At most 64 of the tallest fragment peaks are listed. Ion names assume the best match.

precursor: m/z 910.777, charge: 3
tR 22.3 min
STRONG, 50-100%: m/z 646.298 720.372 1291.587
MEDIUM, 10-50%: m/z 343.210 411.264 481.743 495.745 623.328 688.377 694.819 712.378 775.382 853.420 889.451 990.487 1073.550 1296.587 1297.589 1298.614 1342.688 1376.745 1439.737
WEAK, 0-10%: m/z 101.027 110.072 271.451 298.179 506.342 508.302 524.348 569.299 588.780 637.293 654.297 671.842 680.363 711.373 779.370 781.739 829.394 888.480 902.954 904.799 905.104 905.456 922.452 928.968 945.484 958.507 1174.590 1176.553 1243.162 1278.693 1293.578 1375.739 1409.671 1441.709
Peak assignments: y3 +APR at 343.210 | y7 at 775.382 | y9 +GI at 945.484 | y11 +GA at 1073.550 | y12 +T at 1174.590 | y14 +PA at 1342.688 | y14 2+ at 671.842 | y15 +P at 1439.737 | y15 2+ at 720.372 | b4 at 508.302 | b5 +D at 623.328 | b7 +TE at 853.420 | b8 +H at 990.487 | b8 2+ at 495.745 | b9 +W at 1176.553 | b9 2+ at 588.780 | b10 +D at 1291.587 | b10 2+ at 646.298 | b11 2+ +P at 694.819 | b14 2+ +PAT at 829.394 | y14-CH4SO at 1278.693 | y15-CH4SO at 1375.739 | y15-CH4SO 2+ at 688.377 | y15-H2O 2+ at 711.373 | b10-H2O 2+ at 637.293 | prec-CH4SO 3+ at 889.451 | prec-NH3 3+ at 905.104 | imm. H at 110.072 | y15-CH4SO 13C at 1376.745
Putative IDs:
1. TRIHDTEHWDPPATGAGIGM(ox)IDAPR | near certain
Chemical formula: C117H180N36O38S; Calculated mass: 2729.2980 Da; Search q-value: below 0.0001

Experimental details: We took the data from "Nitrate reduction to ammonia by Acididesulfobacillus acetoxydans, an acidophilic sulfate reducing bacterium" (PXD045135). Biological source: Acididesulfobacillus acetoxydans. Experimental condition: strain: DSM 29876; material: cells; medium: anoxic basal medium with glycerol and yeast extract; time: mid-exponential phase; treatment: sulfate as electron acceptor (20 mM sulfate). The enzyme used for digestion was trypsin. Measured on Orbitrap Exploris 480 (HCD).